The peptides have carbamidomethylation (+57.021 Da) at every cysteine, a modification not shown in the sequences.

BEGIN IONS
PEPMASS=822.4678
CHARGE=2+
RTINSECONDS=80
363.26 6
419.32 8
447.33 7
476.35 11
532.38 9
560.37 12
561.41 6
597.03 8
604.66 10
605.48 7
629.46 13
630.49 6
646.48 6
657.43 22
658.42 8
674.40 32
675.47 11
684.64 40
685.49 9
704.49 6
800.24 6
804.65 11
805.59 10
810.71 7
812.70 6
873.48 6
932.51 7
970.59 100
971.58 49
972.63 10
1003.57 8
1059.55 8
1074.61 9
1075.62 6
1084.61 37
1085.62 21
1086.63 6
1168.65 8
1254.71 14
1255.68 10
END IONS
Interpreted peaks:
363.26 y3 +SEK
476.35 y4 +L
873.48 y9
970.59 y10 +P
1084.61 y11 +N
1254.71 y13 +GL
684.64 y14 2+ +L
447.33 b4
560.37 b5 +L
674.40 b6 +N
1168.65 b12
657.43 b6-NH3
419.32 a4
532.38 a5
646.48 a6
658.42 b6-NH3 iso1
675.47 b6 iso1
971.58 y10 iso1
1085.62 y11 iso1
1255.68 y13 iso1
Possible sequences:
  IYLGLNPGGALVLSEK (99%)
Mods: none
Mass error: -5.1 ppm
Explained intensity: 72%
Bonds covered: 8 of 15
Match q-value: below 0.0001
Stretches of unproven order: I1-Y2, G8-V12, S14-K16

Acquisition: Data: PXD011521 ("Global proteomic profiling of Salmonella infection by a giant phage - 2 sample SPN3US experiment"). Peptides were produced with trypsin as the protease. For these measurements the instrument was LTQ Orbitrap Velos. MS2 resolution: low (0.5 m/z tolerance).